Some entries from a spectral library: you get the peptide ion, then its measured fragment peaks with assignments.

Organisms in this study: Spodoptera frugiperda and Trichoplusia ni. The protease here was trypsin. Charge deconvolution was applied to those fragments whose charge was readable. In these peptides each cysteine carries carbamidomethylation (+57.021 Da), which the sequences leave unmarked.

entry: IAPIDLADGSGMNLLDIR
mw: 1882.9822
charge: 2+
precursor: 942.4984
mzs: [288.202, 326.170, 183.149, 1075.554, 1261.618, 1190.581, 1489.728, 539.329, 175.119, 211.144, 439.255, 931.502, 1374.702, 120.081, 510.293, 397.208, 411.260, 282.181, 1018.533, 479.161, 388.151, 403.229, 178.053, 482.299, 625.318, 185.128, 229.118, 157.133, 232.140, 136.075, 319.131, 1471.690, 336.158, 743.442, 283.145, 201.123, 516.313, 169.097, 342.200, 300.155, 550.235, 578.229, 1177.599, 487.219, 1172.565, 284.122, 451.165, 686.399, 874.481, 291.136, 1602.807, 1087.471, 271.175, 1699.871, 141.102, 492.281, 110.071, 989.402, 254.186, 1243.612, 442.277, 499.295, 383.187, 464.286]
intensities: [100, 84, 54, 50, 40, 37, 24, 24, 22, 19, 16, 15, 15, 14, 12, 11, 11, 11, 10, 9, 9, 9, 7, 7, 7, 7, 7, 6, 6, 6, 6, 5, 5, 5, 5, 5, 5, 5, 4, 4, 4, 4, 4, 4, 4, 4, 4, 4, 4, 4, 4, 3, 3, 3, 3, 3, 3, 3, 3, 3, 2, 2, 2, 2]
ion: ["y(2)", "internal PID", "internal PI-28", "y(10)", "y(12)", "y(11)", "y(14)", null, "y(1)", "internal PI", "internal PIDL", "y(8)", "y(13)", null, "b(5)", "internal APID", null, "b(3)", "y(9)", null, null, "y(3)", null, "a(5)", "internal PIDLAD", "b(2)", "internal ID", "a(2)", null, null, null, null, null, "y(6)", null, "internal ID-28", "y(4)", "internal AP", "internal IDL", "internal DLA", null, null, null, null, "y(11)-18", null, null, null, "y(7)", null, "y(15)", null, "y(2)-17", "y(16)", "internal AP-28", "b(5)-18", null, null, "a(3)", "y(12)-18", null, null, null, null]
How sure: 0.99